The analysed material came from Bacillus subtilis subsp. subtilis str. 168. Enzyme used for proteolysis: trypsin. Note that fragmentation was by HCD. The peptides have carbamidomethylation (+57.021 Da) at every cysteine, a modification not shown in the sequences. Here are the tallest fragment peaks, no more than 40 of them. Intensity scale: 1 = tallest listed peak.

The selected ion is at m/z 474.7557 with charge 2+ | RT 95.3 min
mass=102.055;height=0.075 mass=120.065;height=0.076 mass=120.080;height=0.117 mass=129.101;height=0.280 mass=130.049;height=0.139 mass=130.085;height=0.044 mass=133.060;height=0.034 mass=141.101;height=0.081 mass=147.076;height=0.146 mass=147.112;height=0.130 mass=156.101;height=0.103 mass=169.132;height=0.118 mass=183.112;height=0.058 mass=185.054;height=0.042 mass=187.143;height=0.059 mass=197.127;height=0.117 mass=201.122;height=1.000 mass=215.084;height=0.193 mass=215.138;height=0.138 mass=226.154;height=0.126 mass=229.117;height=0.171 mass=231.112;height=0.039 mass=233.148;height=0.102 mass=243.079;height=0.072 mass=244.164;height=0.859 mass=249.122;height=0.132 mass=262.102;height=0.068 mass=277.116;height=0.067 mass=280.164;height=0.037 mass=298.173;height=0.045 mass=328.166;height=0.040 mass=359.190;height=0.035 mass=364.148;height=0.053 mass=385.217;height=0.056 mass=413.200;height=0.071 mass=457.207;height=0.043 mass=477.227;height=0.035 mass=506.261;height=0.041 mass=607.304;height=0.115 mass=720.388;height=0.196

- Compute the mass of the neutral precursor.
  947.497 Da [(m/z − 1.00728) × 2].

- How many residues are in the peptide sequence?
  The peptide is 8 residues long.

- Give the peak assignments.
  120.080 is immonium F, 129.101 is y1-H2O, 130.085 is y1-NH3, 147.112 is y1, 187.143 is internal LT-CO, 197.127 is internal LT-H2O, 201.122 is a2, 215.138 is internal LT, 226.154 is y2-H2O, 229.117 is b2, 231.112 is internal TF-H2O, 244.164 is y2, 249.122 is internal TF, 359.190 is y3, 364.148 is internal TFD, 506.261 is y4, 607.304 is y5, 720.388 is y6

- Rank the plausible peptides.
  DILTFDPK
Match probability: 99%